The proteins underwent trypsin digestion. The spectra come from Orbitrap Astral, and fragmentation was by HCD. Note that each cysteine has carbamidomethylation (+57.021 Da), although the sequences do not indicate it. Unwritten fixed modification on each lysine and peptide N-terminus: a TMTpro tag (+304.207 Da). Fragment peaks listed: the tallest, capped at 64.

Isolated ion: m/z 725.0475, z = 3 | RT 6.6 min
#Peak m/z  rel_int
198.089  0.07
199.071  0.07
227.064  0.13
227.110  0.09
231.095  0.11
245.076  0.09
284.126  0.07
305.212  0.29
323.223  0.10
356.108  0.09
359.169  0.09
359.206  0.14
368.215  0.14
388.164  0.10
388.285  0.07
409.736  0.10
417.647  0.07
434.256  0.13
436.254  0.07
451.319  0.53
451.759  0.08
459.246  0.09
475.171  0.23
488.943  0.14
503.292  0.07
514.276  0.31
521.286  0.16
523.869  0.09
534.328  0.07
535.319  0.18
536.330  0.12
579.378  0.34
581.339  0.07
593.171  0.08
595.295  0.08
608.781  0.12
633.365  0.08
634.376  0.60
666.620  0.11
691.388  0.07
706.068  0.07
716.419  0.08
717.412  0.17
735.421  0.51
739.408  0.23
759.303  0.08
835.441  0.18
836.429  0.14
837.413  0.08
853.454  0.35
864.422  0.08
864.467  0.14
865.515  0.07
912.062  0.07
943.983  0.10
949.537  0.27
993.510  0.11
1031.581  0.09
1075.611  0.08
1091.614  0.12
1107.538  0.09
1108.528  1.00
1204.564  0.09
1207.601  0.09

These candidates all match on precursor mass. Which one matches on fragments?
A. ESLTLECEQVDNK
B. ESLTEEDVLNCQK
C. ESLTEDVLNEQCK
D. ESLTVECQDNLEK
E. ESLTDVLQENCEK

Answer: B
Counting the matched b and y ions gives 5 for A, 12 for B, 7 for C, 5 for D and 5 for E.

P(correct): 0.99
Annotated peaks: {"227.064": "internal-ED-H2O", "231.095": "internal-TE", "245.076": "internal-ED", "305.212": "intact tag", "388.164": "internal-LNC", "434.256": "b1", "451.319": "y1", "475.171": "internal-TEED", "521.286": "b2", "579.378": "y2", "634.376": "b3", "717.412": "b4-H2O", "735.421": "b4", "739.408": "y3", "835.441": "y4-H2O", "836.429": "y4-NH3", "853.454": "y4", "864.467": "b5", "993.510": "b6", "1108.528": "b7", "1207.601": "b8"}